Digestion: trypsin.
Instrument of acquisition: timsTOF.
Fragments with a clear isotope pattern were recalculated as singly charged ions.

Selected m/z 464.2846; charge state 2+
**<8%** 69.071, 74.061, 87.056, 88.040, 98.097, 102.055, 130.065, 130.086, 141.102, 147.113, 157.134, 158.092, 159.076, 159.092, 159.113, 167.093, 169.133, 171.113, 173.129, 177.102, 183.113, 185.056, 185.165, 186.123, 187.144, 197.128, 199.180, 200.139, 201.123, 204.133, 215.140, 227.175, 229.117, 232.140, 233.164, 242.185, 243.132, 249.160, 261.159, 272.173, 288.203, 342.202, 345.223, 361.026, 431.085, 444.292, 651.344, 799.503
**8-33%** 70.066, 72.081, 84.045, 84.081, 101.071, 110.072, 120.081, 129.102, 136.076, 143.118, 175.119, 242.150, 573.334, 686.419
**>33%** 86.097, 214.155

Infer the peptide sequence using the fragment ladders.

For precursor m/z 464.2846 and charge 2+: neutral mass 926.555 Da.

Beginning at water plus a proton (19.018), read the y ions from the C-terminus:
y1 175.119: +156.101 = R
y2 232.140: +57.021 = G
y3 345.223: +113.083 = L/I
y4 444.292: +99.069 = V
y5 573.334: +129.042 = E
y6 686.419: +113.085 = L/I
y7 799.503: +113.084 = L/I
Last y -> MH+ (whole peptide): 128.06 = A with the terminal +57.02

Peptide match [Carbamidomethyl]-ALLEVLGR; calc. mass 926.555 Da. The steps do not tell L from I, so the letters chosen there are not shown by the ladders.

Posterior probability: 0.90
Ions assigned: y1+ (175.119), y2+ (232.140), y3+ (345.223), y4+ (444.292), y5+ (573.334), y6+ (686.419), y7+ (799.503), b2+ (242.150), y1-NH3+ (158.092), a1+ (101.071), a2+ (214.155), internal-LG-CO (143.118), internal-LG (171.113), internal-LL-CO (199.180), internal-EV-CO (201.123), internal-LE-CO (215.140), internal-LL (227.175), internal-EV (229.117), internal-LE (243.132), internal-LEV (342.202), imm(V) (72.081), imm(E-H2O) (84.045), imm(L/I) (86.097), imm(E) (102.055)